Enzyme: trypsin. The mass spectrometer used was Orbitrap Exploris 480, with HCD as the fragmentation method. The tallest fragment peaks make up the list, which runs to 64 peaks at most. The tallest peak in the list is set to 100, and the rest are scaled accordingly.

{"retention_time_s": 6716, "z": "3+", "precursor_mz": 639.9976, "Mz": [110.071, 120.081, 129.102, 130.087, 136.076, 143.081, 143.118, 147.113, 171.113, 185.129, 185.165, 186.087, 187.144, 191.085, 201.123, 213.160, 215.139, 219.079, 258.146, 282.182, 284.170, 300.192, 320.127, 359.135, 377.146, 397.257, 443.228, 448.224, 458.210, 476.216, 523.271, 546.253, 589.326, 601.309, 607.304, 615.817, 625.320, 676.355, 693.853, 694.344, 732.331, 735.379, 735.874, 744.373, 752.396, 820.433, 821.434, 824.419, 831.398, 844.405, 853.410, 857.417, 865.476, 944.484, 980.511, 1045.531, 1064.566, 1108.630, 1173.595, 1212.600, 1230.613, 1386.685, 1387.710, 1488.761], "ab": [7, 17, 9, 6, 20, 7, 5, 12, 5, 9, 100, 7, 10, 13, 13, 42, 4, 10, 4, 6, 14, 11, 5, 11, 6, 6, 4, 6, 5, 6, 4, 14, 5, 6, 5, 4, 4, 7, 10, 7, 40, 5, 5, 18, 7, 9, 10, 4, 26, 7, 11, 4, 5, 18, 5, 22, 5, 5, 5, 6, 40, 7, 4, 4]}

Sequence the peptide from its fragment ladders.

The precursor at m/z 639.9976 with charge 3+ has a neutral mass of 1916.971 Da.

In the y series, reading runs from the C-terminus and begins at water plus a proton (19.018):
y1 147.113: +128.095 = K
y2 284.170: +137.057 = H
y3 397.257: +113.087 = L/I
y4 546.253: +148.996 = C(+45.99)
y5 732.331: +186.078 = W
y6 831.398: +99.067 = V
y7 944.484: +113.086 = L/I
y8 1045.531: +101.047 = T
y9 1173.595: +128.064 = Q
y10 1230.613: +57.018 = G
y12 1386.685: +156.072 = possibly G + V (order not shown)
Last y ion to MH+: 531.29 = a gap, left open

Reading from the N-terminal end, the b series starts at a proton (1.007):
b2 213.160: +212.153 = possibly L/I + V (order not shown)
b3 300.192: +87.032 = S

Joining the ladders at b 300.192 and y 1386.685: 232.11 = a gap, left open

These singly charged ions give only part of the sequence: <gap 212.153>S<gap 232.11><gap 156.072>GQTLVWC[Methylthio]LHK. L is written for L/I.

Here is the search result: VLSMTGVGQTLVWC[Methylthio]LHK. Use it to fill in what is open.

212.153 = VL (calculated 212.152)
232.11 = MT (calculated 232.088)
156.072 = GV (calculated 156.090)
The peptide's calculated mass is 1916.967 Da.

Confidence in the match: 99%
Ions assigned: 110.071 imm. H, 129.102 y(1)-H2O, 130.087 y(1)-NH3, 147.113 y(1), 185.165 a(2), 186.087 internal-GQ, 187.144 internal-TL-CO, 191.085 internal-SM-CO, 201.123 internal-LS, 213.160 b(2), 215.139 internal-TL, 219.079 internal-SM, 258.146 internal-TGV, 282.182 b(3)-H2O, 284.170 y(2), 300.192 b(3), 320.127 internal-SMT, 377.146 internal-SMTG, 397.257 y(3), 523.271 y(8)^2, 546.253 y(4), 607.304 y(10)-NH3^2, 615.817 y(10)^2, 693.853 y(12)^2, 732.331 y(5), 735.379 y(13)-H2O^2, 735.874 y(13)-NH3^2, 744.373 y(13)^2, 831.398 y(6), 844.405 y(15)-H2O^2, 853.410 y(15)^2, 944.484 y(7), 1045.531 y(8), 1173.595 y(9), 1212.600 y(10)-H2O, 1230.613 y(10), 1386.685 y(12)